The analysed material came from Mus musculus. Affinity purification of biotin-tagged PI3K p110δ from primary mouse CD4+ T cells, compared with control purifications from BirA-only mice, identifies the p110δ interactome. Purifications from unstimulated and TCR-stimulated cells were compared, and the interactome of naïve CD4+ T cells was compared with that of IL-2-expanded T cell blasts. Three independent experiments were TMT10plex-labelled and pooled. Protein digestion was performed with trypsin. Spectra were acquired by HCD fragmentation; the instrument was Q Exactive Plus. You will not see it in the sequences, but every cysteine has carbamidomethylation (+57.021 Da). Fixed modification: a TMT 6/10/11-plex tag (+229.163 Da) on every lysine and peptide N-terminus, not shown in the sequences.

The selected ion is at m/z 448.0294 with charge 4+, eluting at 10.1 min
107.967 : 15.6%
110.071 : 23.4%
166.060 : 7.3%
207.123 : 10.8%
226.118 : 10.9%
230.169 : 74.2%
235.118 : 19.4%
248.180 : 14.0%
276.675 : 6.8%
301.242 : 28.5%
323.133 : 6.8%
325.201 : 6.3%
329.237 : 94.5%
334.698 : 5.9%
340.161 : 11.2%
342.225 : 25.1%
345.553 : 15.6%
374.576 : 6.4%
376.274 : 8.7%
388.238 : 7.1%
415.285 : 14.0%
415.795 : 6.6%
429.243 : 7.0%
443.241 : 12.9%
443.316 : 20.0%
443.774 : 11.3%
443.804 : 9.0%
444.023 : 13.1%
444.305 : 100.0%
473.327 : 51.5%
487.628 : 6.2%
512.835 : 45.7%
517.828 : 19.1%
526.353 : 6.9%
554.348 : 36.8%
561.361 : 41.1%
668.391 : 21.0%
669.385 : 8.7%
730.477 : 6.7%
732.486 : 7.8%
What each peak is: H immonium at 110.07, int PH-CO at 207.12, int PQ at 226.12, intact tag at 230.17, int PH at 235.12, a(1) at 301.24, b(1) at 329.24, int PQN at 340.16, y(5)^3 at 342.23, y(6)^3 at 374.58, y(1) at 376.27, int GK at 415.29, y(3)^2 at 415.80, b(6)-NH3^2 at 443.24, precursor-NH3^4 at 443.77, precursor-NH3^4 isotope at 444.02, y(4)^2 at 444.31, y(2) at 473.33, y(9)^3 at 487.63, y(5)^2 at 512.84, a(3) at 526.35, b(3) at 554.35, y(6)^2 at 561.36, b(4) at 668.39
Peptide: VPQNPHGKPK
How sure: high, 99%
Modified residues: only the fixed ones; Precursor mass error: -5.2 ppm; Backbone bonds with an ion: 8 of 9; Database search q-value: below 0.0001; Measured neutral mass: 1788.088 Da